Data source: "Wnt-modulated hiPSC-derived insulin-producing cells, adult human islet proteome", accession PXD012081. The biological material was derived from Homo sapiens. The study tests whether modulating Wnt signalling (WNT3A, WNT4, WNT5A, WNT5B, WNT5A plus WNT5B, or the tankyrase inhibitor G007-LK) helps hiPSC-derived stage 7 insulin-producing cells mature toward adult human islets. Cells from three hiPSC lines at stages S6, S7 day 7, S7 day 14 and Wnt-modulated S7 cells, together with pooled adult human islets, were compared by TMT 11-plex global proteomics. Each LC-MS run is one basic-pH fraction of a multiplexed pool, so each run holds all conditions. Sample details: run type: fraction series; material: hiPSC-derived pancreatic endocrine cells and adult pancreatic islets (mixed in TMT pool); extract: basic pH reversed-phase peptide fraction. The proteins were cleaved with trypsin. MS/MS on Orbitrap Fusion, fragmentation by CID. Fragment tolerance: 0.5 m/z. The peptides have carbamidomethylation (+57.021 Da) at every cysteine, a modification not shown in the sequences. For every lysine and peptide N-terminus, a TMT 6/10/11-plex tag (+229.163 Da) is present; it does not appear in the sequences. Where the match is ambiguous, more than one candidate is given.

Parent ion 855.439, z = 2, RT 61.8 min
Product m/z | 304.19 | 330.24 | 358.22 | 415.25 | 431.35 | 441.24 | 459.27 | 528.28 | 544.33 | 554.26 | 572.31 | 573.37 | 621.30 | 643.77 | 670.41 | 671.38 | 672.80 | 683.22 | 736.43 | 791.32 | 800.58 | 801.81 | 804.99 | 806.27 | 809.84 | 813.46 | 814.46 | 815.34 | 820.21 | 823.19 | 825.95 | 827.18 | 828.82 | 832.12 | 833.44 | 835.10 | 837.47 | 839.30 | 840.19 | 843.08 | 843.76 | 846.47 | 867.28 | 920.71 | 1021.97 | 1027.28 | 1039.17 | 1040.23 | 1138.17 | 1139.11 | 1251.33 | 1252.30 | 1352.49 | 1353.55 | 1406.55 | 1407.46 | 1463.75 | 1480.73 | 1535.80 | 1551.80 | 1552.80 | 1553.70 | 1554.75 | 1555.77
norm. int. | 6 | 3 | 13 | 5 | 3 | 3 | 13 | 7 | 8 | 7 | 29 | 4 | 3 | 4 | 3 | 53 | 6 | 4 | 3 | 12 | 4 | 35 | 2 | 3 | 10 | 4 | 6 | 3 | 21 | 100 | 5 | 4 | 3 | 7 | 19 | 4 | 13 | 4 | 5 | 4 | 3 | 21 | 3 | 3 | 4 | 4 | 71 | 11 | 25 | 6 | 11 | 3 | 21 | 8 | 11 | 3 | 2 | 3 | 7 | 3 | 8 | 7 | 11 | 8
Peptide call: QTIVPVCSYEER (99%)
Mods: only the fixed ones | Calculated monoisotopic mass: 1708.8657 Da | Explained intensity: 49% | From protein: GDNF family receptor alpha-1 (GFRA1, P56159) | Location: 227-238 | Measured neutral mass: 1708.863 Da
Fragment assignments:
| m/z | ion |
|---|---|
| 304.19 | y2 |
| 330.24 | a1 |
| 358.22 | b1 |
| 431.35 | a2 |
| 441.24 | b2-18 |
| 459.27 | b2 |
| 544.33 | a3 |
| 554.26 | b3-18 |
| 572.31 | b3 |
| 573.37 | b3 13C |
| 671.38 | b4 |
| 683.22 | y5 |
| 846.47 | prec-18(2+) |
| 867.28 | b6 |
| 1039.17 | y8 |
| 1040.23 | y8 13C |
| 1138.17 | y9 |
| 1139.11 | y9 13C |
| 1251.33 | y10 |
| 1252.30 | y10 13C |
| 1352.49 | y11 |
| 1353.55 | y11 13C |
| 1406.55 | b10 |
| 1407.46 | b10 13C |
| 1535.80 | b11 |